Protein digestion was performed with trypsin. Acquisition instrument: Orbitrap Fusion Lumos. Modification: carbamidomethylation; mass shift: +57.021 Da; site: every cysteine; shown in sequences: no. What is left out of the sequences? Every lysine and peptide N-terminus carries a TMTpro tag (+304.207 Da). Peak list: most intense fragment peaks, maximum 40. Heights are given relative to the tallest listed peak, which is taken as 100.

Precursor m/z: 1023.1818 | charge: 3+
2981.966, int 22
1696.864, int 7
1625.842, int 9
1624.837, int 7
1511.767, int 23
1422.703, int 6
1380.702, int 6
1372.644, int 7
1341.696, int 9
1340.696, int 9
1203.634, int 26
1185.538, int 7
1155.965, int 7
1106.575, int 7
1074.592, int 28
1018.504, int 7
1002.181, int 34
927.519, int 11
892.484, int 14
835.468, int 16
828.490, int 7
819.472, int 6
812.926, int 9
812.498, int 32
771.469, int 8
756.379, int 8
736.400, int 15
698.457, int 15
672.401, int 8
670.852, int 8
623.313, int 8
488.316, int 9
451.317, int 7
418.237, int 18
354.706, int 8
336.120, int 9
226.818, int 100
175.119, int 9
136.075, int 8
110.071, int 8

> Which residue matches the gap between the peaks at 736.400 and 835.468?
Spacing 99.068 -> valine (V), residue mass 99.068.

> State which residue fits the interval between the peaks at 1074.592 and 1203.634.
A residue mass of 129.043, that of glutamate (E), matches the observed gap of 129.042.

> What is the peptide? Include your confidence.
GM(+15.99)NLVGYDAMAIGNHEFDNPLTVLR
How sure: 0.99

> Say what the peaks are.
* 110.071 = H immonium
* 136.075 = Y immonium
* 175.119 = y1
* 336.120 = internal-GYD
* 488.316 = y4
* 623.313 = b3
* 670.852 = y11 2+
* 672.401 = b4-CH4SO
* 698.457 = y6
* 736.400 = b4
* 756.379 = y13 2+
* 771.469 = b5-CH4SO
* 812.498 = y7
* 812.926 = y14 2+
* 828.490 = b6-CH4SO
* 835.468 = b5
* 892.484 = b6
* 927.519 = y8
* 1074.592 = y9
* 1106.575 = b8-CH4SO
* 1185.538 = b19 2+
* 1203.634 = y10
* 1340.696 = y11
* 1341.696 = y11 iso1
* 1372.644 = b10
* 1511.767 = y13
* 1624.837 = y14
* 1625.842 = y14 iso1

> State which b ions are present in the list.
b3, b4, b5, b6, b10 and b19.

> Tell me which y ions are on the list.
y1, y4, y6, y7, y8, y9, y10, y11, y13 and y14.